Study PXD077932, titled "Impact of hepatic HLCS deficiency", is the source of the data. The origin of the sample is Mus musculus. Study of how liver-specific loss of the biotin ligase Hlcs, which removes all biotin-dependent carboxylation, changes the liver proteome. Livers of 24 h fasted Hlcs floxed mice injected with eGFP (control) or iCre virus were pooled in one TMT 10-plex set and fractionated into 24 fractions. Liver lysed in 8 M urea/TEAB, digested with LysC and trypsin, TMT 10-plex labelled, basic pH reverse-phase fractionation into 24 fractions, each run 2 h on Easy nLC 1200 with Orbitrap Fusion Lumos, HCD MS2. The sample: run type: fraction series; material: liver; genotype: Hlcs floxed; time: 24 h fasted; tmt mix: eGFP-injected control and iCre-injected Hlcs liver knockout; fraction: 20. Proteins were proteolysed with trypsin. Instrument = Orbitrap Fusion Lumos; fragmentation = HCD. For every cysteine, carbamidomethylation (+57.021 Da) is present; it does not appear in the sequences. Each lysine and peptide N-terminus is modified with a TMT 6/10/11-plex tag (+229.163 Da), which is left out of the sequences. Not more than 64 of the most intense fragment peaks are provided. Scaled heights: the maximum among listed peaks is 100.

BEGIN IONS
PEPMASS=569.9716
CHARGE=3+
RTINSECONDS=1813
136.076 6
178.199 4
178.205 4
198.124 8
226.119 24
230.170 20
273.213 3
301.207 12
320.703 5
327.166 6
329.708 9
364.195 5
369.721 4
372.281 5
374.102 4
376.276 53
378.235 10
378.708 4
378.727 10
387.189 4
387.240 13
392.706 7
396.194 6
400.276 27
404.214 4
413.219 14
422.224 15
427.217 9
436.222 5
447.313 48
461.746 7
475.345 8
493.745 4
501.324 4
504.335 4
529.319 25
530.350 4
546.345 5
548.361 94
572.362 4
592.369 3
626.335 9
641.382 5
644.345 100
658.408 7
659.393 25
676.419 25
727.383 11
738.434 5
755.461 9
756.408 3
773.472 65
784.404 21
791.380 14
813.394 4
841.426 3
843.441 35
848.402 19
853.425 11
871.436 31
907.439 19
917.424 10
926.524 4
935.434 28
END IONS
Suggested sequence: AVEDM[Oxidation]GSPQTAK
Estimated confidence: high, 99%
Runners-up: none found
Modifications: oxidation on M5
Theoretical neutral mass: 1706.8915 Da
Mass error: +0.9 ppm
Bond coverage: 11 of 11
From protein: Clustered mitochondria protein homolog (Cluh, Q5SW19)
Location: 1294-1305
Order not fixed by the main ion series: none
Peak identities:
| m/z | ion |
|---|---|
| 376.276 | y1 |
| 447.313 | y2 |
| 548.361 | y3 |
| 676.419 | y4 |
| 773.472 | y5 |
| 387.240 | y5++ |
| 301.207 | b1 |
| 400.276 | b2 |
| 529.319 | b3 |
| 644.345 | b4 |
| 791.380 | b5 |
| 848.402 | b6 |
| 935.434 | b7 |
| 530.350 | y3-H2O |
| 658.408 | y4-H2O |
| 659.393 | y4-NH3 |
| 329.708 | y4-H2O++ |
| 755.461 | y5-H2O |
| 378.235 | y5-H2O++ |
| 378.727 | y5-NH3++ |
| 626.335 | b4-H2O |
| 727.383 | b5-CH4SO |
| 784.404 | b6-CH4SO |
| 871.436 | b7-CH4SO |
| 917.424 | b7-H2O |
| 273.213 | a1 |
| 372.281 | a2 |
| 501.324 | a3 |
| 907.439 | a7 |
| 198.124 | int. PQ-CO |
| 226.119 | int. PQ |
| 327.166 | int. PQT |
| 230.170 | tag ion |